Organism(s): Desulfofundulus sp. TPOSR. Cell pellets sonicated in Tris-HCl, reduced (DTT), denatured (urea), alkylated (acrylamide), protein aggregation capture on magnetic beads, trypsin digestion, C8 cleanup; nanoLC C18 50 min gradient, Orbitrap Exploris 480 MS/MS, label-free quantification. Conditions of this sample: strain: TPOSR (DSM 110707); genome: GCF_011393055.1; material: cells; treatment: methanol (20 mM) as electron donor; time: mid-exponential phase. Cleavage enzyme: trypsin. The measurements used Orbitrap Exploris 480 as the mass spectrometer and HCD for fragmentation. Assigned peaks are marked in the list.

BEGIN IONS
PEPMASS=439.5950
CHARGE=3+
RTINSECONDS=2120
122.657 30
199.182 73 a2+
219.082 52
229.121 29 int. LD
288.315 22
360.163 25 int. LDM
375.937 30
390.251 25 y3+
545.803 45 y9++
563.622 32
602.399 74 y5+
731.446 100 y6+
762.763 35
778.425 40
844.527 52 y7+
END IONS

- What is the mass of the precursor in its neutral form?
  1315.763 Da; that is (m/z − 1.00728) times 3.

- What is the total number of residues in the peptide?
  Residues: 11.

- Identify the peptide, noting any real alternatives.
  {"LLDMLELVKSR": 0.99}

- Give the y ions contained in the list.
  y3, y5, y6, y7 and y9.

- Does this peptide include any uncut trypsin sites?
  The peptide has 1, after K9.

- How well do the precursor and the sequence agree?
  Error +7.4 ppm vs. calculated m/z 439.5917.